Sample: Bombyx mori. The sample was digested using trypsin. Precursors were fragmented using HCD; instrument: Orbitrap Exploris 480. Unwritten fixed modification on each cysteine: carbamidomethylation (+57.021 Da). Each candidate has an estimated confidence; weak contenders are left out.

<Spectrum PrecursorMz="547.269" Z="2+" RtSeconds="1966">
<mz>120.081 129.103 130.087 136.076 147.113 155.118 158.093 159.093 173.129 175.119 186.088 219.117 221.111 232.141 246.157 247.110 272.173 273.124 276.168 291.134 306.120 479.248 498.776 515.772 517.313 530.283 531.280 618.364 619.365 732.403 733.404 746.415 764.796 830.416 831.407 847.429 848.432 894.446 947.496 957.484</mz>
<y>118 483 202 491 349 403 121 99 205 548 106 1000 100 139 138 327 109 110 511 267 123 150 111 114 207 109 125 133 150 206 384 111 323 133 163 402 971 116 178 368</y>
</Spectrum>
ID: M[Oxidation]VDNTSAIAR
Conf.: 99%
Modified residues: oxidation on M1
Bond coverage: 6 of 9
Protein: Vinculin (A0A8R2M8N6)
Location: 639-648
Protein's organism: Bombyx mori
Measured neutral mass: 1092.523 Da
Order not shown by the fragments: M1-V2, S6-I8
Marked peaks:
158.09,y1-NH3
175.12,y1
219.12,a2
246.16,y2
247.11,b2
517.31,y5
618.36,y6
732.40,y7
847.43,y8